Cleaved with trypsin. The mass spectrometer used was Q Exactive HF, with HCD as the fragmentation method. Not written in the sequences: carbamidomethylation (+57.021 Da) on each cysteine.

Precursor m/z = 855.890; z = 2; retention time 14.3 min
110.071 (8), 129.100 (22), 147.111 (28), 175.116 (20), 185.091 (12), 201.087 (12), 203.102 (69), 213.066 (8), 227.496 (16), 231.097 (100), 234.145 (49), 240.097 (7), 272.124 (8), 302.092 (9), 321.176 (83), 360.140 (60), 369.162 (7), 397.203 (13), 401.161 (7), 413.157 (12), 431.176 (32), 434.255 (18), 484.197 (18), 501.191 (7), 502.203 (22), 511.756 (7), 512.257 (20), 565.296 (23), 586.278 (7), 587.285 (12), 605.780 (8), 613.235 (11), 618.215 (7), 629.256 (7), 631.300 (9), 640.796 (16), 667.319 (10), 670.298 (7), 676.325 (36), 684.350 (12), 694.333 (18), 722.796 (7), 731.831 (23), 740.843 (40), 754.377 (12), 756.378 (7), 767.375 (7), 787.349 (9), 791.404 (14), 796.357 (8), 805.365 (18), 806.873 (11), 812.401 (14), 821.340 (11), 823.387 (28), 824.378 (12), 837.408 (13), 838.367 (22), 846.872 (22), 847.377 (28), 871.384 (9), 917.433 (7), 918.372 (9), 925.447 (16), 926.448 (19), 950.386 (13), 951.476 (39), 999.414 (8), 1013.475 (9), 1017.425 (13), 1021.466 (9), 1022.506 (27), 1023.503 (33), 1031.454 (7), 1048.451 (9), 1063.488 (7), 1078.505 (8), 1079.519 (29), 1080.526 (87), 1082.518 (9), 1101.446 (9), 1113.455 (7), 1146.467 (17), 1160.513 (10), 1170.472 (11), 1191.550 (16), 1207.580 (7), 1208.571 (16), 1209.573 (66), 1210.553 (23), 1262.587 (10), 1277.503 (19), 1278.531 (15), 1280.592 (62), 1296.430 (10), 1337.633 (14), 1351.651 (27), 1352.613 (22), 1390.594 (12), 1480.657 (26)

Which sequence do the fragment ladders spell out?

Neutral precursor mass: 1709.765 Da, from m/z 855.890 at charge 2+.

The y-ion series, read from the C-terminus, with a start of 19.018 (water plus a proton):
y1 147.111: +128.093 = K
y2 234.145: +87.034 = S
y3 321.176: +87.031 = S
y4 434.255: +113.079 = L/I
y5 565.296: +131.041 = M
y6 694.333: +129.037 = E
y7 823.387: +129.054 = E
y8 951.476: +128.089 = K
y9 1080.526: +129.050 = E
y10 1209.573: +129.047 = E
y11 1280.592: +71.019 = A
y13 1480.657: +200.065 = a gap consistent with A + E
Delta (MH+ - last y): 230.12 = a gap consistent with M + V

With a proton (1.007) as the starting point, the b ladder from the N-terminus reads:
b2 231.097: +230.090 = a gap consistent with E + T, or M + V
b3 360.140: +129.043 = E
b4 431.176: +71.036 = A
b 1017.425: +586.249 = a stretch that the mass alone does not identify
b 1146.467: +129.042 = E
b 1277.503: +131.036 = M
b 1390.594: +113.091 = L/I
MH+ less water exceeds the last b ion by 302.17, corresponding to a stretch that the mass alone does not identify

Reading, N- to C-terminus: {230.090}EAAEEKEEMLSSK (unresolved stretches are given as masses). I and L are not distinguished.

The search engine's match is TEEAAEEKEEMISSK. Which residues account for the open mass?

- TE: calculated 230.090, observed 230.090
The whole peptide comes to 1709.767 Da, against 1709.765 measured.

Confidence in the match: 99%
Peak annotations: {"y1-H2O+": 129.100, "y1+": 147.111, "EA internal": 201.087, "a2+": 203.102, "b2+": 231.097, "y2+": 234.145, "EAA internal": 272.124, "y3+": 321.176, "b3+": 360.140, "b4+": 431.176, "y4+": 434.255, "b5-H2O+": 484.197, "y5+": 565.296, "b6-H2O+": 613.235, "y11++": 640.796, "y12-H2O++": 667.319, "y12++": 676.325, "y6+": 694.333, "y13-H2O++": 731.831, "y13++": 740.843, "y14-H2O++": 796.357, "y14++": 805.365, "y7+": 823.387, "p-H2O++": 846.872, "p-NH3++": 847.377, "b8-NH3+": 871.384, "y8+": 951.476, "b9-H2O+": 999.414, "b9+": 1017.425, "y9-NH3+": 1063.488, "y9+": 1080.526, "b10+": 1146.467, "y10-H2O+": 1191.550, "y10+": 1209.573, "y11-H2O+": 1262.587, "b11+": 1277.503, "y11+": 1280.592, "y12+": 1351.651, "b12+": 1390.594, "y13+": 1480.657}